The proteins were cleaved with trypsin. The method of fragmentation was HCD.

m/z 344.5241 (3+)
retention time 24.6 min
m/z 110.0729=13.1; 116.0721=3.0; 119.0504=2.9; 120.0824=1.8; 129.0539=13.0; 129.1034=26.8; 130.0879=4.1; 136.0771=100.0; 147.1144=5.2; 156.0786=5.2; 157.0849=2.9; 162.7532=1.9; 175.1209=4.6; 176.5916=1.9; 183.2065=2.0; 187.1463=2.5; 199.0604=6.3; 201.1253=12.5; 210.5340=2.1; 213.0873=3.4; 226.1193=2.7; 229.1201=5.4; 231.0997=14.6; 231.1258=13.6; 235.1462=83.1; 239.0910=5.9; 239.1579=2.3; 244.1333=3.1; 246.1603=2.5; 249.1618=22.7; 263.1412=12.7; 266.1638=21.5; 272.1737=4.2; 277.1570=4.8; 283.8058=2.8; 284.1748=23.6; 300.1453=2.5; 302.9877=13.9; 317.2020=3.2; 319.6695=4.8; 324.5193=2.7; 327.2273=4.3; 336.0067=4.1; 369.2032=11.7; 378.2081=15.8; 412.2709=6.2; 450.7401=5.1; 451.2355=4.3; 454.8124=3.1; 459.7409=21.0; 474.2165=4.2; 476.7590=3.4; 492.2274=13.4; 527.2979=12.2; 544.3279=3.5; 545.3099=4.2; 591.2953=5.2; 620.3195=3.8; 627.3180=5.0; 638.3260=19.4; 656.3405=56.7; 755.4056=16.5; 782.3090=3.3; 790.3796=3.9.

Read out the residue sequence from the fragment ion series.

At charge 3+, a precursor m/z of 344.5241 gives a neutral mass of 1030.550 Da.

y series | from C-terminus | start H2O + H+ (19.018):
y1 147.1144: +128.0966 = K
y2 284.1748: +137.0604 = H
y3 412.2709: +128.0961 = K
y4 527.2979: +115.0270 = D
y5 656.3405: +129.0426 = E
y6 755.4056: +99.0651 = V
From the final y ion to the whole peptide (MH+): 276.15 = possibly L/I + Y (order not shown)

These steps get as far as {276.15}VEDKHK, leaving the gaps open.

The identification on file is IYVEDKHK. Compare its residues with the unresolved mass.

- IY: calculated 276.147, observed 276.15
Total: 1030.545 Da calculated, 1030.550 Da from the precursor.

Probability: 99%
Annotated peaks: 110.07 Imm-H; 129.10 y(1)-H2O; 130.09 y(1)-NH3; 136.08 Imm-Y; 147.11 y(1); 201.13 internal VE-CO; 229.12 internal VE; 235.15 internal YV-CO; 244.13 internal DK; 249.16 a(2); 263.14 internal YV; 266.16 y(2)-H2O; 277.16 b(2); 284.17 y(2); 319.67 y(5)-H2O^2; 369.20 y(6)-H2O^2; 378.21 y(6)^2; 412.27 y(3); 450.74 y(7)-H2O^2; 459.74 y(7)^2; 527.30 y(4); 638.33 y(5)-H2O; 656.34 y(5); 755.41 y(6)